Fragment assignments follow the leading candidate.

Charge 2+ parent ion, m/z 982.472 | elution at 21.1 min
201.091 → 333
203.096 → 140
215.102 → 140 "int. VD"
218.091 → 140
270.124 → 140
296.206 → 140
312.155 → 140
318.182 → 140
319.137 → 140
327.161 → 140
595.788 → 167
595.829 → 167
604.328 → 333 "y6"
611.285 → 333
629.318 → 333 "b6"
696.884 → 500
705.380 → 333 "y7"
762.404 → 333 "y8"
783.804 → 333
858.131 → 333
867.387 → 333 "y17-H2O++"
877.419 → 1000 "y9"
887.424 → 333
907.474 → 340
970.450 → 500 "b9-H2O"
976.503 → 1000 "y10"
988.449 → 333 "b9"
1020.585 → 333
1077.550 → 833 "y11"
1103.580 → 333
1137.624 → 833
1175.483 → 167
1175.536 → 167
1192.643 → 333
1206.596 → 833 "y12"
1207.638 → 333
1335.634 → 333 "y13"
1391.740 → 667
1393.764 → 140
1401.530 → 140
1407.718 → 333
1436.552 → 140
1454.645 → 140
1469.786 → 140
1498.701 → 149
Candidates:
1. IVTEDAEETVDGTASDLAK (probable)
Modifications: none
Chemical formula: C81H134N20O36
Explained intensity: 44%
Bond coverage: 8 of 18

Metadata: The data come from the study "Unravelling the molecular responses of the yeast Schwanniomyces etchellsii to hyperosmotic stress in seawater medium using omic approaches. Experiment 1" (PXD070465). Sample conditions: organism: Schwanniomyces etchellsii; strain: CECT 11406; material: yeast cells. Proteins were digested with trypsin. The spectra were recorded on TripleTOF 6600+.